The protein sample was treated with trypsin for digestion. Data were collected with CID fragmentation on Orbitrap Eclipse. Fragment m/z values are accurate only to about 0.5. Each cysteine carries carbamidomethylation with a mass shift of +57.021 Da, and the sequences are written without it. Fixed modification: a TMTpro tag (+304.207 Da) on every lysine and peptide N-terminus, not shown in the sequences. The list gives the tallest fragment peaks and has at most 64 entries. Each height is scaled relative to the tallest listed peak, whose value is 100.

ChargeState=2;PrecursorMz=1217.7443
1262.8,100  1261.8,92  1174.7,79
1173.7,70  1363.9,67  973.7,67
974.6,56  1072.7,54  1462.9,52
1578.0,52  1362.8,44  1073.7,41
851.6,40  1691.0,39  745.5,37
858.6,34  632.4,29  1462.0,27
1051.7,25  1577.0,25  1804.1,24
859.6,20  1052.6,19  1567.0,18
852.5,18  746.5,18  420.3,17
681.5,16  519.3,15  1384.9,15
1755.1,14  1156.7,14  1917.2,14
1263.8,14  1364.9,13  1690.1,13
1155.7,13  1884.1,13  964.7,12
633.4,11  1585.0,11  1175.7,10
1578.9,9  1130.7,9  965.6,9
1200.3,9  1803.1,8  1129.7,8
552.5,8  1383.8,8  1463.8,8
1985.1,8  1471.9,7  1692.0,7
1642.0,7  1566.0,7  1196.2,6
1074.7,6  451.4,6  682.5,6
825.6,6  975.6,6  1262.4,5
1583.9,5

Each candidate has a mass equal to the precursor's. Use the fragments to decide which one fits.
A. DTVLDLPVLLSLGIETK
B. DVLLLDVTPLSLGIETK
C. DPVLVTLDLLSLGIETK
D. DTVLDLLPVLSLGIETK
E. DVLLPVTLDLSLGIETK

Answer: B

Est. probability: 90%
Fragment ions:
m/z 420.3: b1
m/z 451.4: y1
m/z 519.3: b2
m/z 552.5: y2
m/z 632.4: b3
m/z 633.4: b3 iso1
m/z 681.5: y3
m/z 682.5: y3 iso1
m/z 745.5: b4
m/z 746.5: b4 iso1
m/z 851.6: y5
m/z 852.5: y5 iso1
m/z 858.6: b5
m/z 859.6: b5 iso1
m/z 964.7: y6
m/z 965.6: y6 iso1
m/z 973.7: b6
m/z 1051.7: y7
m/z 1052.6: y7 iso1
m/z 1072.7: b7
m/z 1073.7: b7 iso1
m/z 1155.7: b8-H2O
m/z 1173.7: b8
m/z 1261.8: y9
m/z 1362.8: y10
m/z 1383.8: b10
m/z 1462.0: y11
m/z 1566.0: b12-H2O
m/z 1567.0: b12-NH3
m/z 1577.0: y12
m/z 1583.9: b12
m/z 1690.1: y13
m/z 1803.1: y14